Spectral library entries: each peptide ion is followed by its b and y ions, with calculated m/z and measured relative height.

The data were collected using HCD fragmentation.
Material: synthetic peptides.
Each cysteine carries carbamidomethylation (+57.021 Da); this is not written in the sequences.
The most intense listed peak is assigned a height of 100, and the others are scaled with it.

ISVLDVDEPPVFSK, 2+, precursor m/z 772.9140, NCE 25
147.113[4] = y1+,
201.123[16] = b2+,
234.145[16] = y2+,
300.192[43] = b3+,
381.213[31] = y3+,
413.276[15] = b4+,
480.282[1] = y4+,
509.266[1] = y9++,
528.303[22] = b5+,
577.334[6] = y5+,
623.322[7] = y11++,
627.371[9] = b6+,
672.856[11] = y12++,
674.387[89] = y6+,
716.372[3] = y13++,
742.398[8] = b7+,
803.430[28] = y7+,
871.441[11] = b8+,
918.457[88] = y8+,
968.494[1] = b9+,
1017.525[42] = y9+,
1132.552[100] = y10+,
1164.615[7] = b11+,
1245.636[53] = y11+,
1311.683[3] = b12+,
1344.705[9] = y12+,
1431.737[6] = y13+

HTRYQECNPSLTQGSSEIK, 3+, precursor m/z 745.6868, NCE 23
545.230[100] = b8++,
573.804[50] = y11++,
637.273[50] = b10++,
849.431[100] = y8+

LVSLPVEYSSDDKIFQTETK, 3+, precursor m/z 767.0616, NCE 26
213.160[29] = b2+,
248.160[4] = y2+,
300.192[14] = b3+,
413.276[3] = b4+,
478.251[2] = y4+,
606.309[1] = y5+,
753.378[4] = y6+,
781.373[4] = y13++,
845.894[6] = y14++,
866.462[1] = y7+,
895.428[3] = y15++,
943.955[100] = y16++,
994.557[1] = y8+,
1000.497[7] = y17++,
1044.013[82] = y18++,
1093.547[4] = y19++,
1109.584[1] = y9+,
1311.643[1] = y11+,
1398.675[2] = y12+

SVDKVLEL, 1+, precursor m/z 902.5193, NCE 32
187.108[12] = b2+,
302.135[11] = b3+,
430.230[32] = b4+,
529.298[100] = b5+,
601.392[3] = y5+,
642.382[35] = b6+,
716.419[4] = y6+,
771.425[19] = b7+

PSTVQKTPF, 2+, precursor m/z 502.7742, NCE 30
166.086[49] = y1+,
185.092[18] = b2+,
263.139[100] = y2+,
286.140[10] = b3+,
321.184[1] = b6++,
360.208[3] = y6++,
364.187[10] = y3+,
371.708[5] = b7++,
385.208[6] = b4+,
410.732[2] = y7++,
420.235[7] = b8++,
454.248[7] = y8++,
492.282[8] = y4+,
513.267[8] = b5+,
620.340[10] = y5+,
641.362[10] = b6+,
719.409[6] = y6+,
742.409[24] = b7+,
820.456[5] = y7+,
907.488[8] = y8+

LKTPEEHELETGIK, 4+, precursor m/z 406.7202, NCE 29
147.113[100] = y1+,
159.113[6] = y3++,
172.121[1] = b3++,
209.637[13] = y4++,
242.186[64] = b2+,
260.197[26] = y2+,
285.168[2] = b5++,
317.218[92] = y3+,
322.163[8] = b8+++,
343.234[28] = b3+,
349.690[1] = b6++,
395.221[5] = y7++,
418.219[11] = b7++,
418.266[96] = y4+,
427.882[12] = y11+++,
455.561[6] = b12+++,
463.751[10] = y8++,
482.740[70] = b8++,
504.263[18] = y13+++,
528.272[7] = y9++,
539.282[34] = b9++,
547.309[17] = y5+,
592.793[9] = y10++,
603.804[18] = b10++,
641.320[46] = y11++,
660.393[15] = y6+,
682.838[16] = b12++,
691.844[15] = y12++,
789.435[12] = y7+,
835.431[5] = b7+,
926.494[4] = y8+,
964.473[7] = b8+,
1055.537[5] = y9+

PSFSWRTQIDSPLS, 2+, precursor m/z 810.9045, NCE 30
185.092[29] = b2+,
219.134[10] = y2+,
316.187[100] = y3+,
332.160[5] = b3+,
403.219[14] = y4+,
419.193[5] = b4+,
495.743[19] = b8++,
552.285[10] = b9++,
609.799[28] = b10++,
631.330[4] = y6+,
653.315[26] = b11++,
701.841[30] = b12++,
758.383[14] = b13++,
761.373[12] = b6+,
762.378[4] = y13++,
862.421[5] = b7+,
990.479[17] = b8+,
1016.537[8] = y9+,
1103.563[21] = b9+,
1202.616[9] = y10+,
1218.590[72] = b10+,
1289.648[16] = y11+,
1305.622[73] = b11+,
1436.717[10] = y12+,
1523.749[6] = y13+

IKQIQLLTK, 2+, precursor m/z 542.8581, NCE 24
147.113[7] = y1+,
242.186[34] = b2+,
248.160[10] = y2+,
361.245[5] = y3+,
370.245[12] = b3+,
474.329[6] = y4+,
486.316[48] = y8++,
602.387[9] = y5+,
611.388[2] = b5+,
715.471[25] = y6+,
724.472[3] = b6+,
837.556[8] = b7+,
843.530[100] = y7+,
938.603[4] = b8+,
971.625[1] = y8+

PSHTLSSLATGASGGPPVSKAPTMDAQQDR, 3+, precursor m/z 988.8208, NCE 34
175.119[20] = y1+,
322.151[11] = b3+,
423.199[13] = b4+,
531.238[3] = y9++,
536.283[8] = b5+,
546.263[6] = y4+,
617.300[49] = y5+,
623.315[7] = b6+,
674.320[7] = y12++,
710.347[7] = b7+,
711.355[3] = b16++,
732.327[12] = y6+,
772.380[4] = y14++,
820.907[25] = y15++,
823.431[7] = b8+,
849.417[7] = y16++,
863.368[5] = y7+,
877.928[6] = y17++,
894.468[8] = b9+,
921.444[8] = y18++,
956.963[3] = y19++,
985.473[8] = y20++,
995.516[4] = b10+,
1035.997[9] = y21++,
1061.468[100] = y9+,
1071.516[13] = y22++,
1123.574[5] = b12+,
1128.058[4] = y23++,
1132.505[46] = y10+,
1171.574[7] = y24++,
1215.090[12] = y25++,
1260.600[17] = y11+,
1271.632[7] = y26++,
1322.156[7] = y27++,
1324.649[18] = b15+,
1347.632[25] = y12+,
1446.701[4] = y13+,
1543.753[14] = y14+,
1640.806[6] = y15+,
1754.849[3] = y17+

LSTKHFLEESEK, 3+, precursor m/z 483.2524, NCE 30
147.113[13] = y1+,
201.123[10] = b2+,
276.155[4] = y2+,
284.166[2] = b5++,
357.700[3] = b6++,
363.187[13] = y3+,
414.242[2] = b7++,
441.216[2] = y7++,
492.230[12] = y4+,
509.746[29] = y8++,
543.285[2] = b9++,
567.325[4] = b5+,
573.793[14] = y9++,
586.801[3] = b10++,
621.273[26] = y5+,
624.317[26] = y10++,
651.322[2] = b11++,
667.833[100] = y11++,
714.393[10] = b6+,
734.357[23] = y6+,
881.425[26] = y7+,
1018.484[30] = y8+,
1146.579[2] = y9+